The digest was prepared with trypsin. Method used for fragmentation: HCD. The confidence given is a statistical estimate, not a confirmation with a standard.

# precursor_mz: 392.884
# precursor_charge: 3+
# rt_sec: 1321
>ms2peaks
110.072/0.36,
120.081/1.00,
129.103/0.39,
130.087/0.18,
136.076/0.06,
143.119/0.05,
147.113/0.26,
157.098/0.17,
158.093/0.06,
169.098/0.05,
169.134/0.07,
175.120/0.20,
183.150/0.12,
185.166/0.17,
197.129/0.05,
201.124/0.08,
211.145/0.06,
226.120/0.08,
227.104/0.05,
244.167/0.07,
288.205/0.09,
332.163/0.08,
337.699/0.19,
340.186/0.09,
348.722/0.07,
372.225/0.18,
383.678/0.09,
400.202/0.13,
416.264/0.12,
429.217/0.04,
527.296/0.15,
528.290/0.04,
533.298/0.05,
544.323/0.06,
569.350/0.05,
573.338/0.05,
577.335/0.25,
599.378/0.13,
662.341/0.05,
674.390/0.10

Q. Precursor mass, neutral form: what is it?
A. Evaluating 3 × (m/z − 1.00728) gives 1175.630 Da.

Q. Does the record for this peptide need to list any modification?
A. None to report.

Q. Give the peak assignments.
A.
175.120	y1 +R
288.205	y2 +L
416.264	y3 +Q
544.323	y4 +Q
158.093	y1-NH3
527.296	y4-NH3
340.186	b3-NH3
120.081	Imm-F

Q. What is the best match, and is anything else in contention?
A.
1) LKDEFQQLR 98%